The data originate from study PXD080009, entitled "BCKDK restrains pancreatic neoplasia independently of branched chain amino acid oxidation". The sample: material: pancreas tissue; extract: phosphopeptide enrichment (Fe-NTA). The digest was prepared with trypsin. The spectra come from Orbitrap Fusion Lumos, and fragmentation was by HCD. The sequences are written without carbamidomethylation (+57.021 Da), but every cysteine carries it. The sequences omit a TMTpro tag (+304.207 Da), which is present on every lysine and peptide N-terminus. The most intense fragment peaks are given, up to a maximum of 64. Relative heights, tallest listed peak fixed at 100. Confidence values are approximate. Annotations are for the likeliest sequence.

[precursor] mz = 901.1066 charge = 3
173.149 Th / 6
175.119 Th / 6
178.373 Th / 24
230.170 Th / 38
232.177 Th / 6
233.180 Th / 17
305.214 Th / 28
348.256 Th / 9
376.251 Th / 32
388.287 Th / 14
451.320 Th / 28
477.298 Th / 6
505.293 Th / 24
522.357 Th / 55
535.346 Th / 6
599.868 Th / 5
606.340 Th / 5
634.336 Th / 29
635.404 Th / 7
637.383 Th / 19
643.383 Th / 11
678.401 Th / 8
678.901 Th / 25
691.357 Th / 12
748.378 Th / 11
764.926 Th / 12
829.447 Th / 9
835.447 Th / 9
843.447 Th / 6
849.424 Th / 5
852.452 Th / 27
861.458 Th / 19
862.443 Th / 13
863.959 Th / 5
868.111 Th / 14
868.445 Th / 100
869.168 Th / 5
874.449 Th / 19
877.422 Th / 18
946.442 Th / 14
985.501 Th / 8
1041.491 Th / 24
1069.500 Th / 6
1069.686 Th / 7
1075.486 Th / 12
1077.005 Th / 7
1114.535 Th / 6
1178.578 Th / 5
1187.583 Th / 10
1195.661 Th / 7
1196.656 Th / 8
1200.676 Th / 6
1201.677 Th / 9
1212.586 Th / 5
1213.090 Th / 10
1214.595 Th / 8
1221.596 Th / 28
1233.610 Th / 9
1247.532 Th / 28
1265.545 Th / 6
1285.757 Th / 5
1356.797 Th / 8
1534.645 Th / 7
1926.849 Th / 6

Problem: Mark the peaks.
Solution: 305.21 (cleaved tag), 348.26 (a1), 376.25 (b1), 451.32 (y1), 477.30 (a2), 505.29 (b2), 522.36 (y2), 535.35 (y4^2), 599.87 (y5^2), 606.34 (a3), 634.34 (b3), 637.38 (y3), 643.38 (y6^2), 678.90 (y7^2), 691.36 (b4), 748.38 (b5), 764.93 (y9^2), 829.45 (y10^2), 849.42 (a6), 863.96 (y11-98^2), 868.45 (precursor-98^3), 877.42 (b6), 946.44 (b7-98), 985.50 (y14-98^2), 1041.49 (b15-98^2), 1069.69 (y4), 1075.49 (b8-98), 1077.01 (b16-98^2), 1114.54 (y16-98^2), 1247.53 (b10-98), 1285.76 (y6), 1356.80 (y7), 1534.65 (b13-98)

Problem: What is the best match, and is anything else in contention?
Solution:
1. AEEGGES[+79.9663]EGDASEKDAK	very high, 99%